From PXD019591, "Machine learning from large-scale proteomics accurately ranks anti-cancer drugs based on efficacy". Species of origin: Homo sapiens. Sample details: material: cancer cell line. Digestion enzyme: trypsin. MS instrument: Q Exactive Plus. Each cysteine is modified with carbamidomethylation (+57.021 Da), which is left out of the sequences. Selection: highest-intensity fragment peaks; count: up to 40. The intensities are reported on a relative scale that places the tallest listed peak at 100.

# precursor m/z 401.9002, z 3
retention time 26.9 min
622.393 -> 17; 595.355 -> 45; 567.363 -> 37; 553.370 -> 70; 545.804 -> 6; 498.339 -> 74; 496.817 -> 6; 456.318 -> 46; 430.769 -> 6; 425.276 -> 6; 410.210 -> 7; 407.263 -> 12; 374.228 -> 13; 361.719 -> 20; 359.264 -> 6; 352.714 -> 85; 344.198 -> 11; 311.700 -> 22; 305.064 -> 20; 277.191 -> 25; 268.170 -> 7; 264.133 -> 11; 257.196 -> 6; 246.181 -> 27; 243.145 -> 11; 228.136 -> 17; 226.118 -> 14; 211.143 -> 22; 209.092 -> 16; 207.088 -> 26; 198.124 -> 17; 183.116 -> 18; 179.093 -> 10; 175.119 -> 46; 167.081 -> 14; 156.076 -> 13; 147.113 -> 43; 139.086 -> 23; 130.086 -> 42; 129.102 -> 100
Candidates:
1. LNKKS[+79.9663]PPLVK | confident
Modifications: phosphorylation on S5
Elemental formula: C52H95N14O16P
Theoretical neutral mass: 1202.6788 Da
Cleavages seen: 7 of 9
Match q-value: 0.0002
From protein: C-myc promoter-binding protein (DENND4A, Q7Z401)
Fragment assignments: 147.113 is y1 +K | 246.181 is y2 +V | 359.264 is y3 +L | 456.318 is y4 +P | 553.370 is y5 +P | 277.191 is y5^2+ | 545.804 is y9^2+ | 228.136 is b2 +LN | 129.102 is y1-H2O | 130.086 is y1-NH3 | 622.393 is y6-H3PO4 | 311.700 is y6-H3PO4^2+ | 496.817 is y9-H3PO4^2+ | 374.228 is b7-H3PO4^2+ | 430.769 is b8-H3PO4^2+ | 407.263 is internal PPLV